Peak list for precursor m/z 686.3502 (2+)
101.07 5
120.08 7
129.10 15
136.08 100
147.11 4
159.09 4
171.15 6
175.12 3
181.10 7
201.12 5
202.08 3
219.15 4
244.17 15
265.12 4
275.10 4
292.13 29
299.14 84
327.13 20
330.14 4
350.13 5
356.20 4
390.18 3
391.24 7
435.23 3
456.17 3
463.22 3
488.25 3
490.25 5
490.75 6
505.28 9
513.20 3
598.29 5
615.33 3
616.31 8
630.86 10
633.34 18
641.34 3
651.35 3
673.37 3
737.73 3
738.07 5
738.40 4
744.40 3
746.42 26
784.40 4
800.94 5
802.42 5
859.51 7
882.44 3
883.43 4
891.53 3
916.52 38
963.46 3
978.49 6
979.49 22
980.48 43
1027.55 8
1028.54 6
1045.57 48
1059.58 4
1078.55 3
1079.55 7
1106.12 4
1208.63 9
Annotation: 147.11: y1 | 244.17: y2 | 505.28: y4 | 633.34: y5 | 746.42: y6 | 859.51: y7 | 916.52: y8 | 1045.57: y9 | 1208.63: y10 | 327.13: b2 | 456.17: b3 | 513.20: b4 | 129.10: y1-H2O | 488.25: y4-NH3 | 616.31: y5-NH3 | 1027.55: y9-H2O | 1028.54: y9-NH3 | 963.46: b8-H2O | 299.14: a2 | 350.13: int(YEG) | 356.20: int(IQN) | 390.18: int(QNF) | 463.22: int(YEGL) | 101.07: imm(Q) | 120.08: imm(F) | 136.08: imm(Y)
First choice: YYEGLIQNFPK (0.99)
Modifications: none
Elemental formula: C66H94N14O18
Explained intensity: 65%
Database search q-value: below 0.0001
Precursor neutral mass: 1370.686 Da
Order not shown by the fragments: N8-F9

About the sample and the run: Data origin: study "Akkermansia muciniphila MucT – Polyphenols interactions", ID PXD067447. The sample material stems from Akkermansia muciniphila ATCC BAA-835. Conditions of this sample: strain: MucT (ATCC BAA-835); material: cells; medium: basal medium; treatment: vehicle control; time: 21 h. Proteins were proteolysed with trypsin. The fragmentation method was HCD, and the measurements were made on Orbitrap Exploris 480.